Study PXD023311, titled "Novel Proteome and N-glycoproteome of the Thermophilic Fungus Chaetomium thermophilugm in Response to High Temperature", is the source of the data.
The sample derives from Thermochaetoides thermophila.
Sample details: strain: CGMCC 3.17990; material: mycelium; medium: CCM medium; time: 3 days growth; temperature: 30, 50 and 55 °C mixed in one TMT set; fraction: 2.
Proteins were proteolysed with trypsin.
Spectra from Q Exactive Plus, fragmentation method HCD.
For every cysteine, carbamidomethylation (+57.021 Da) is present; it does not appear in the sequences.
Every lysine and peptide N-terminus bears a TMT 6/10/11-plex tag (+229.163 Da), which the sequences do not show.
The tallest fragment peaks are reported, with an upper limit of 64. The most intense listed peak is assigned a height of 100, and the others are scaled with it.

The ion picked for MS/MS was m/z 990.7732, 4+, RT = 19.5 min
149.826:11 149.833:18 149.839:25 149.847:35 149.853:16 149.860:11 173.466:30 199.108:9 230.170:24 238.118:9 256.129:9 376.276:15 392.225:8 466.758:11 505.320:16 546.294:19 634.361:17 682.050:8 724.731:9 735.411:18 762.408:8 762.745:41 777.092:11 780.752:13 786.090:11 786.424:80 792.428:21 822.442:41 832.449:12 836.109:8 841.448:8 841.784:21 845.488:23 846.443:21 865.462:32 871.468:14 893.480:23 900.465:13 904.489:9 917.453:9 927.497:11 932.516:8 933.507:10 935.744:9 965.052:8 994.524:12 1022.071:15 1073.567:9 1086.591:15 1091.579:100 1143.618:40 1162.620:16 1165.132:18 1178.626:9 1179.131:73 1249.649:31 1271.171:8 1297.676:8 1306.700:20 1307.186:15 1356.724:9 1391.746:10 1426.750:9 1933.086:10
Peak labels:
y8 1091.579
b16^3 786.424
b16^2 1179.131
b15^3 762.745
y5 822.442
b15^2 1143.618
y10 1249.649
whole tag 230.170
b9^2 845.488
y6 893.480
b19^2 1306.700
y8^2 546.294
y4 735.411
y3 634.361
y2 505.320
y9 1162.620
b14^2 1086.591
b13^2 1022.071
y1 376.276
b19^3 871.468
y7 994.524
b4^2 466.758
b21^3 933.507
b14^3 724.731
int(APS) 256.129
b20^3 904.489
b22-17^2 1426.750
int(PT) 199.108
int(APS-18) 238.118
y8-18 1073.567
b4 932.516
b12^2 965.052
b19-18^2 1297.676
b18^2 1271.171
ID: DN[Deamidated]KDTVAEKPAANENAPSAVSAPTASTEEK [fairly confident, 95%]
Modified residues: deamidation on N2; Theoretical neutral mass: 3959.0783 Da; Cleavages seen: 19 of 29; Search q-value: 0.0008; From protein: SAP domain-containing protein (CTHT_0068190, G0SH02); Protein's organism: Chaetomium thermophilum; Precursor neutral mass: 3959.064 Da